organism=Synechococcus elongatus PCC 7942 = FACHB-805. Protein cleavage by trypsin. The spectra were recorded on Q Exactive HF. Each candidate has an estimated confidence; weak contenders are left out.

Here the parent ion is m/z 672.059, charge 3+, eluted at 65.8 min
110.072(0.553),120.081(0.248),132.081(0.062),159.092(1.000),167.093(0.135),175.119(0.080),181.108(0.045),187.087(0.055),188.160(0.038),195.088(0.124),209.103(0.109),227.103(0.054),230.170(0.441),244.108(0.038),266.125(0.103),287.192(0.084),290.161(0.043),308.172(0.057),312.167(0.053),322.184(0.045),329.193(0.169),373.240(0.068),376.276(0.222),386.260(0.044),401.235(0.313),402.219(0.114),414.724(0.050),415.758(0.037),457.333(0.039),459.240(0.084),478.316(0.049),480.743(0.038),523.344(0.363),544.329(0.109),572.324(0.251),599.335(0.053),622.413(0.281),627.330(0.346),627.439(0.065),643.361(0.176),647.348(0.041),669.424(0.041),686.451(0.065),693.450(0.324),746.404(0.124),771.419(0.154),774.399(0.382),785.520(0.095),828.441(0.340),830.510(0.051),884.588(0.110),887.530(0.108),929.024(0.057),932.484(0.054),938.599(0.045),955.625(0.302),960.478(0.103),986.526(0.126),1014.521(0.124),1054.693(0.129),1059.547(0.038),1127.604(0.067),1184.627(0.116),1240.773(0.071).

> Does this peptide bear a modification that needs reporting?
Yes: a TMT 6/10/11-plex tag on the N-terminus and a TMT 6/10/11-plex tag on K11.

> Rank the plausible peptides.
[+229.1629]-GNPEFWVAVVK[+229.1629]PGR
Confidence: very strong
Also possible: none found

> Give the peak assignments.
175.119 is y1, 329.193 is y3, 686.451 is y4, 785.520 is y5, 884.588 is y6, 955.625 is y7, 478.316 is y7++, 1054.693 is y8, 1240.773 is y9, 287.192 is b1, 401.235 is b2, 627.330 is b4, 774.399 is b5, 960.478 is b6, 1059.547 is b7, 312.167 is y3-NH3, 669.424 is y4-NH3, 938.599 is y7-NH3, 373.240 is a2, 599.335 is a4, 746.404 is a5, 932.484 is a6, 227.103 is PE internal, 457.333 is VK[+229.1629] internal, 627.439 is AVVK[+229.1629] internal, 120.081 is imm F, 159.092 is imm W, 230.170 is intact tag
Likely also present: [+229.1629]-GDGIAQGWLGHAVFK[+229.1629] [z=3] - 376.276 is y1, 402.219 is b2, 459.240 is b3, 523.344 is y2, 572.324 is b4, 622.413 is y3, 643.361 is b5, 693.450 is y4, 771.419 is b6, 828.441 is b7, 830.510 is y5, 887.530 is y6, 1014.521 is b8, 1127.604 is b9, 1184.627 is b10